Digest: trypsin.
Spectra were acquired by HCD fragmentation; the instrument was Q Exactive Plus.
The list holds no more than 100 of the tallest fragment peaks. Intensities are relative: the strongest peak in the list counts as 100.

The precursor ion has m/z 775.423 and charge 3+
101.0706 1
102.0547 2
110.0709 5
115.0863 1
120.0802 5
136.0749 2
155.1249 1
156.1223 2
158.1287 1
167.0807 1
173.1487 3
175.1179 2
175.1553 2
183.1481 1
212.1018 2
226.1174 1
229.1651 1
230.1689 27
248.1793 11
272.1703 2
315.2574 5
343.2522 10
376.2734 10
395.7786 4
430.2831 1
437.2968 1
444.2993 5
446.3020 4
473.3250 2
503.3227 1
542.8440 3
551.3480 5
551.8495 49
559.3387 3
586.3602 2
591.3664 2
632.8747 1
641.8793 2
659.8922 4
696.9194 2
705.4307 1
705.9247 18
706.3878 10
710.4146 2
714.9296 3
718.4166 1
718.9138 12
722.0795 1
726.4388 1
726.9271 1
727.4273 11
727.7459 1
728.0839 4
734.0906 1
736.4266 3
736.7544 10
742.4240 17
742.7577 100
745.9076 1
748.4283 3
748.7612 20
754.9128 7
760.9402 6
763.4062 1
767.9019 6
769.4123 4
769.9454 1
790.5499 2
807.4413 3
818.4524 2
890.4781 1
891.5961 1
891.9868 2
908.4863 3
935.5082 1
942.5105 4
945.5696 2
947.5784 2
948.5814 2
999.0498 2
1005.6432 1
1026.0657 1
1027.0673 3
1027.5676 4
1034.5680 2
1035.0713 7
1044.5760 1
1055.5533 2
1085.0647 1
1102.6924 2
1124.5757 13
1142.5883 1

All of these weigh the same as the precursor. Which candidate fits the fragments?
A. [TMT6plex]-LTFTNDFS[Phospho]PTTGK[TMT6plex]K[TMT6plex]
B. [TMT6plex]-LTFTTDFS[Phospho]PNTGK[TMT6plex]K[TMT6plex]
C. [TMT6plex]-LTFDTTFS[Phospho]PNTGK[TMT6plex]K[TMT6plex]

Chosen: C ([TMT6plex]-LTFDTTFS[Phospho]PNTGK[TMT6plex]K[TMT6plex]). The b and y ion matches total 8 for A, 14 for B and 16 for C.

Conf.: 99%
Ions assigned: 742.7577 precursor-98(3+), 551.8495 y6(2+), 230.1689 cleaved tag, 1124.5757 b8-98, 727.4273 int. PNTGK[TMT6plex], 706.3878 b4, 343.2522 b1, 376.2734 y1, 760.9402 y10-98(2+), 315.2574 a1, 120.0802 F immonium, 444.2993 b2, 446.3020 y4(2+), 395.7786 y3(2+), 659.8922 y8-98(2+), 942.5105 y13-98(2+), 769.4123 precursor-18(3+), 908.4863 b6, 807.4413 b5, 542.8440 y6-18(2+), 586.3602 y7-98(2+), 891.9868 y12-98(2+), 790.5499 y3, 818.4524 y11-98(2+), 1102.6924 y6, 591.3664 b3, 710.4146 y9-98(2+), 1055.5533 b7, 212.1018 int. PN, 890.4781 b6-18, 503.3227 y5(2+), 437.2968 y4-18(2+), 891.5961 y4, 1005.6432 y5